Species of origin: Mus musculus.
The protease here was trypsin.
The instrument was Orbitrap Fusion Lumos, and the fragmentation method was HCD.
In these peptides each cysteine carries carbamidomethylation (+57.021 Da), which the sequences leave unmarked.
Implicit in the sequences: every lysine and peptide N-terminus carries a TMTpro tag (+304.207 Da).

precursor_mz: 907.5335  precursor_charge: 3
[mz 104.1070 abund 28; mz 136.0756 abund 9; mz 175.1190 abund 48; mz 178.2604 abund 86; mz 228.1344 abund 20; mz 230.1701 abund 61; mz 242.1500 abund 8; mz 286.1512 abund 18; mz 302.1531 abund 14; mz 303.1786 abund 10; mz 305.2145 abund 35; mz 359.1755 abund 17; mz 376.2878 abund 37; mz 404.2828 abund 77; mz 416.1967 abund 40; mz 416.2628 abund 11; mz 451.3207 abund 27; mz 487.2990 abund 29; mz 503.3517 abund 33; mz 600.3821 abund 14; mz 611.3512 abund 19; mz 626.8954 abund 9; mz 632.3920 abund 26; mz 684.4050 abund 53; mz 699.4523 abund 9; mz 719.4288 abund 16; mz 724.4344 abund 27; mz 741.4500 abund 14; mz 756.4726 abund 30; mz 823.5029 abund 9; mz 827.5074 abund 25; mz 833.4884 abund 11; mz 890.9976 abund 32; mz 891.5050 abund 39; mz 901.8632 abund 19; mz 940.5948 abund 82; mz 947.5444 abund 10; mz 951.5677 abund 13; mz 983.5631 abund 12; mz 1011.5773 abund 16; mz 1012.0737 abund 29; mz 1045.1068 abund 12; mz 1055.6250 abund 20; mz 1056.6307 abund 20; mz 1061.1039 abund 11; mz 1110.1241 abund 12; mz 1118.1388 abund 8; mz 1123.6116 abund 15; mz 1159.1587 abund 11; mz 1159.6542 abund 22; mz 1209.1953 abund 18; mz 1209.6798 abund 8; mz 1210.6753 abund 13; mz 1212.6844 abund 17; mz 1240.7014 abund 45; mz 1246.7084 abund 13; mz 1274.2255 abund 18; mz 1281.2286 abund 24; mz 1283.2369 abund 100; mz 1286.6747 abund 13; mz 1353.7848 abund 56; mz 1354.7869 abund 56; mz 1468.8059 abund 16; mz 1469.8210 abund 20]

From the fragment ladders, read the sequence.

For the precursor at m/z 907.5335 in charge state 3+, the neutral mass is 2719.579 Da.

Reading from the C-terminal end, the y series starts at water plus a proton (19.018):
y1 175.1190: +156.1012 = R
y2 303.1786: +128.0596 = Q
y3 416.2628: +113.0842 = L/I
y4 487.2990: +71.0362 = A
y5 600.3821: +113.0831 = L/I
y6 699.4523: +99.0702 = V
y7 756.4726: +57.0203 = G
y8 827.5074: +71.0348 = A
y9 940.5948: +113.0874 = L/I
y10 1055.6250: +115.0302 = D
y12 1240.7014: +185.0764 = a gap (could be A + N, or G + Q, in either order)
y13 1353.7848: +113.0834 = L/I
y14 1468.8059: +115.0211 = D
What is left from the last y ion to MH+: 1251.78 = an unresolved gap

b series, read from the N-terminus, starting from a proton (1.007):
b1 404.2828: +403.2755 = V with the terminal +304.21
b2 503.3517: +99.0689 = V
b3 632.3920: +129.0403 = E
b4 719.4288: +87.0368 = S

b 719.4288 plus y 1468.8059 differs from the neutral mass plus two protons by 533.36 = a gap (could be K(+304.21) + T, in either order)

What the steps support is VVES[gap 533.36]DL[gap 185.0764]DLAGVLALQR; they leave the rest open. Mass does not tell L from I, so L stands for either.

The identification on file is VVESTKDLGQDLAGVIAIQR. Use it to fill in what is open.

- TK[+304.2071]: calculated 533.350, observed 533.36
- GQ: calculated 185.080, observed 185.0764
Calculated mass 2719.573 Da; observed 2719.579 Da.

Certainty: high
Explained peaks: 175.12 (y1); 228.13 (int(AGV)); 242.15 (int(IQ)); 286.15 (y2-17); 303.18 (y2); 305.21 (cleaved tag); 376.29 (a1); 404.28 (b1); 416.26 (y3); 487.30 (y4); 503.35 (b2); 600.38 (y5); 626.90 (b6^2); 632.39 (b3); 684.41 (b7^2); 699.45 (y6); 719.43 (b4); 756.47 (y7); 827.51 (y8); 833.49 (b10^2); 891.00 (b11^2); 891.51 (b11^2 isotope); 901.86 (precursor-17^3); 940.59 (y9); 947.54 (b12^2); 1011.58 (b14^2); 1012.07 (b14^2 isotope); 1045.11 (y17^2); 1055.63 (y10); 1056.63 (y10 isotope); 1061.10 (b15^2); 1159.16 (y19^2); 1159.65 (y19^2 isotope); 1240.70 (y12); 1353.78 (y13); 1354.79 (y13 isotope); 1468.81 (y14); 1469.82 (y14 isotope)